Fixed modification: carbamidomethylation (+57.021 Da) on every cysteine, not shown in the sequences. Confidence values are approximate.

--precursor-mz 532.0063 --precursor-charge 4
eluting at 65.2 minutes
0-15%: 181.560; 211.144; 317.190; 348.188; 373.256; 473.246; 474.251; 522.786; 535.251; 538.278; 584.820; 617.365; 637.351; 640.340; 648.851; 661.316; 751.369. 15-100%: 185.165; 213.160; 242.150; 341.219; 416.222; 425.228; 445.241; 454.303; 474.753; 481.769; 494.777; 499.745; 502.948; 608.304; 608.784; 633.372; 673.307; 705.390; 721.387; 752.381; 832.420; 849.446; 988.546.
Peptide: EKDRDPEAQFEM[+15.9949]PYVVR
Est. probability: 90%
Theoretical neutral mass: 2123.9946 Da; Bond coverage: 6 of 16; Organism: Mus musculus
Peak assignments: 317.190 is y5++, 373.256 is y3, 499.745 is y16++++, 535.251 is b9++, 608.784 is b10++, 633.372 is y5, 673.307 is b11++
Another precursor seems to contribute: VLQLYPSNK [z=2] - 213.160 is b2, 341.219 is b3, 348.188 is y3, 445.241 is y4, 454.303 is b4, 608.304 is y5, 617.365 is b5, 721.387 is y6, 849.446 is y7

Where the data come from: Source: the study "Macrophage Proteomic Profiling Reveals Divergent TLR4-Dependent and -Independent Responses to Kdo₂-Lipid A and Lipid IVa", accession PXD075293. Origin (species): Mus musculus. Sample conditions: strain: immortalized bone-marrow-derived macrophages (iBMDM); material: cells; genotype: wild type; treatment: Pam3CSK4 priming then transfected Kdo2-lipid A (double stimulation); time: 6 h priming then 24 h transfection. Proteolysis: trypsin. MS2 spectra: HCD, acquired on LTQ Orbitrap Elite.